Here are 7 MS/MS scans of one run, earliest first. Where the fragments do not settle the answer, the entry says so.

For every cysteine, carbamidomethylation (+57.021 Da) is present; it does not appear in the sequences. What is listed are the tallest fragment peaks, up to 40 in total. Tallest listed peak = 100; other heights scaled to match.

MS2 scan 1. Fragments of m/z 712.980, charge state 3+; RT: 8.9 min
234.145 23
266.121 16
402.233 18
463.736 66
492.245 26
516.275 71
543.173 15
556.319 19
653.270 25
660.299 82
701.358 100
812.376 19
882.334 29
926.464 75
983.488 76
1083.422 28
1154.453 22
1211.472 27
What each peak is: 234.145 is y2+, 266.121 is b2+, 402.233 is y4+, 463.736 is y10++, 492.245 is y11++, 516.275 is y6+, 653.270 is b7+, 701.358 is y8+, 812.376 is y9-NH3+, 882.334 is b9+, 926.464 is y10+, 983.488 is y11+, 1083.422 is b12+, 1154.453 is b13+, 1211.472 is b14+
Interpretation: HQSGGGENDGSGAGPQGQGGPASK
Confidence: 90%
Close rivals: none in contention
Theoretical neutral mass: 2135.9216 Da
Explained intensity: 84%
Observed mass: 2135.918 Da

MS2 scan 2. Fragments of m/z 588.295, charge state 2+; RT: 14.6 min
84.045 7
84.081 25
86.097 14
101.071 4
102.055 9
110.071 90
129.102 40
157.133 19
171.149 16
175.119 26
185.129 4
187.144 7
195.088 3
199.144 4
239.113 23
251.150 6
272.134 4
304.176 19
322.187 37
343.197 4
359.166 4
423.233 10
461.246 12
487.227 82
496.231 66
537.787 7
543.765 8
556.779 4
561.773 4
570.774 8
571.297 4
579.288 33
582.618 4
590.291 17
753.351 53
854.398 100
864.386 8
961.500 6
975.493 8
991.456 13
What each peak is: 84.045 is E-H2O immonium, 86.097 is L/I immonium, 102.055 is E immonium, 110.071 is H immonium, 157.133 is a2+, 175.119 is y1+, 185.129 is b2+, 239.113 is int(HT), 251.150 is int(LH), 272.134 is y2-NH3+, 304.176 is b3-H2O+, 322.187 is b3+, 423.233 is b4+, 461.246 is y4+, 487.227 is y8-H2O++, 496.231 is y8++, 543.765 is y9-H2O++, 579.288 is precursor-H2O++, 590.291 is y5+, 753.351 is y6+, 854.398 is y7+, 991.456 is y8+
Interpretation: ALHTYETANR
Confidence: 99%
Close rivals: none in contention
Theoretical neutral mass: 1174.5731 Da
Explained intensity: 80%
Observed mass: 1174.575 Da

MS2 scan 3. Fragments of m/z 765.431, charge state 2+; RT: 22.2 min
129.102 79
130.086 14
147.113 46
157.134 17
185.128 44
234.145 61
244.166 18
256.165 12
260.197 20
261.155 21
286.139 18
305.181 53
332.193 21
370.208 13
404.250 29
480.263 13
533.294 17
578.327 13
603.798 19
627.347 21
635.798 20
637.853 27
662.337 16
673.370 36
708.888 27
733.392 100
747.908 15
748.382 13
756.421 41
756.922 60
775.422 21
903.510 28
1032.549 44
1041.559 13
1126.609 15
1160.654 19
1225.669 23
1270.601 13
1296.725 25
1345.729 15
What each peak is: 129.102 is y1-H2O+, 130.086 is y1-NH3+, 147.113 is y1+, 157.134 is a2+, 185.128 is b2+, 234.145 is y2+, 256.165 is b3+, 305.181 is y3+, 370.208 is b4+, 404.250 is y4+, 533.294 is y5+, 627.347 is b6+, 637.853 is y11++, 662.337 is y6+, 673.370 is y12++, 708.888 is y13++, 756.421 is precursor-H2O++, 756.922 is precursor-NH3++, 775.422 is y7+, 903.510 is y8+, 1032.549 is y9+, 1126.609 is b10+, 1160.654 is y10+, 1225.669 is b11+, 1296.725 is b12+, 1345.729 is y12+
Interpretation: LAANKEKLEEVASK
Confidence: 99%
Close rivals: none in contention
Theoretical neutral mass: 1528.8461 Da
Explained intensity: 72%
Observed mass: 1528.847 Da

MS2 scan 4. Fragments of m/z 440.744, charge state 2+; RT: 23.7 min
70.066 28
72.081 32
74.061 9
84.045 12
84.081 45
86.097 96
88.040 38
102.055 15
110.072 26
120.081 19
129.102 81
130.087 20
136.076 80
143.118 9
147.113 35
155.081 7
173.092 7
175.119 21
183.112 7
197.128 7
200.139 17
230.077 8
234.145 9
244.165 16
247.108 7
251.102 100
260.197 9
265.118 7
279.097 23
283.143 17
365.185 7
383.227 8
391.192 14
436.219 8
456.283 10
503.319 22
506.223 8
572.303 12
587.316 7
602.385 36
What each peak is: 72.081 is V immonium, 84.081 is K-NH3 immonium, 86.097 is L/I immonium, 88.040 is a1+, 129.102 is y1-H2O+, 130.087 is y1-NH3+, 136.076 is Y immonium, 147.113 is y1+, 251.102 is a2+, 260.197 is y2+, 279.097 is b2+, 383.227 is y6++, 456.283 is int(VDKI), 503.319 is y4+, 602.385 is y5+
Interpretation: DYVDKIK
Confidence: 99%
Close rivals: none in contention
Theoretical neutral mass: 879.4702 Da
Explained intensity: 68%
Observed mass: 879.473 Da

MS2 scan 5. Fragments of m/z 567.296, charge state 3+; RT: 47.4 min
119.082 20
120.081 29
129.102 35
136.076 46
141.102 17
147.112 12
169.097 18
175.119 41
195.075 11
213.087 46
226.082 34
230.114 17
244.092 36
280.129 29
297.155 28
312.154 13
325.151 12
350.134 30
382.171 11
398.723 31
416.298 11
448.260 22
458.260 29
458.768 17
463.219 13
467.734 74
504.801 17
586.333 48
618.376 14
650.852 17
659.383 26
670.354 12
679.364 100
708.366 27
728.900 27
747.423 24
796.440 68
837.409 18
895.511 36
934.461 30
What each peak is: 136.076 is Y immonium, 175.119 is y1+, 226.082 is b2-H2O+, 244.092 is b2+, 325.151 is b3-H2O+, 350.134 is int(GEY), 382.171 is b4-H2O+, 398.723 is y6++, 416.298 is y3+, 448.260 is y7++, 463.219 is int(GEYL), 504.801 is y8++, 586.333 is y9++, 650.852 is y10++, 659.383 is y5+, 670.354 is y11-H2O++, 679.364 is y11++, 728.900 is y12++, 796.440 is y6+, 895.511 is y7+
Interpretation: ENVGEYLVHNELKR
Confidence: 99%
Close rivals: none in contention
Theoretical neutral mass: 1698.8689 Da
Explained intensity: 56%
Observed mass: 1698.866 Da

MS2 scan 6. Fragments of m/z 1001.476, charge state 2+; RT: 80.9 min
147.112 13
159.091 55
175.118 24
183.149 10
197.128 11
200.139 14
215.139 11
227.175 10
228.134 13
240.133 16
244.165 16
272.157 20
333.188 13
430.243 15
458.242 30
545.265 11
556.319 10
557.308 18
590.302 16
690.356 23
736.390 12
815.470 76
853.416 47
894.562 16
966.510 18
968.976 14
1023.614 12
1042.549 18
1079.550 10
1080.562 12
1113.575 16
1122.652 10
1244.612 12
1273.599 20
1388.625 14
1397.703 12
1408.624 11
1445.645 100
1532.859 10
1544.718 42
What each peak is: 159.091 is W immonium, 175.118 is y1+, 244.165 is a3+, 272.157 is b3+, 430.243 is a4+, 458.242 is b4+, 557.308 is b5+, 690.356 is y6+, 853.416 is y7+, 966.510 is y8+, 1113.575 is y9+, 1273.599 is y10+, 1388.625 is y11+, 1445.645 is y12+, 1544.718 is y13+
Interpretation: TGLWVGDCFIYTNSVNR
Confidence: 98%
Close rivals: none in contention
Theoretical neutral mass: 2000.9414 Da
Explained intensity: 55%
Observed mass: 2000.937 Da

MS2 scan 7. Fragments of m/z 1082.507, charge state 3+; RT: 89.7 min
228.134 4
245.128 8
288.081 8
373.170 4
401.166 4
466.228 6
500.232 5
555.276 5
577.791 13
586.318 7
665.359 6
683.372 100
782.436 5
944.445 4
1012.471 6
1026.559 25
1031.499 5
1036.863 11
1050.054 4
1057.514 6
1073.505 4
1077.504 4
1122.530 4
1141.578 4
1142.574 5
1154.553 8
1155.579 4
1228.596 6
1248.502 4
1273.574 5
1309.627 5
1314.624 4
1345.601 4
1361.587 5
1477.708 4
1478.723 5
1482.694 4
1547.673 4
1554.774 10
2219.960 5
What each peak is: 245.128 is int(PF), 373.170 is b4+, 466.228 is int(PPGVD), 586.318 is y6+, 665.359 is y7-H2O+, 683.372 is y7+, 782.436 is y8+, 1026.559 is y10+, 1141.578 is y11+, 1142.574 is y11+ isotope, 1273.574 is b23-NH3++, 1482.694 is b13+, 2219.960 is b20+
Interpretation: GLDSATQWLMEHISDADFSDPFVPPGVDAK
Confidence: 60%
Close rivals: none in contention
Observed mass: 3244.499 Da

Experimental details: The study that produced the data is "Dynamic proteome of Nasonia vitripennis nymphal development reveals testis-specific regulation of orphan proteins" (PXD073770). Organism of origin: Nasonia vitripennis. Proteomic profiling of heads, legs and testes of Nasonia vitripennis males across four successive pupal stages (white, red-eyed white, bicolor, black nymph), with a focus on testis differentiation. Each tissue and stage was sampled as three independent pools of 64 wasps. Protein cleavage by trypsin. Measured on Q Exactive HF.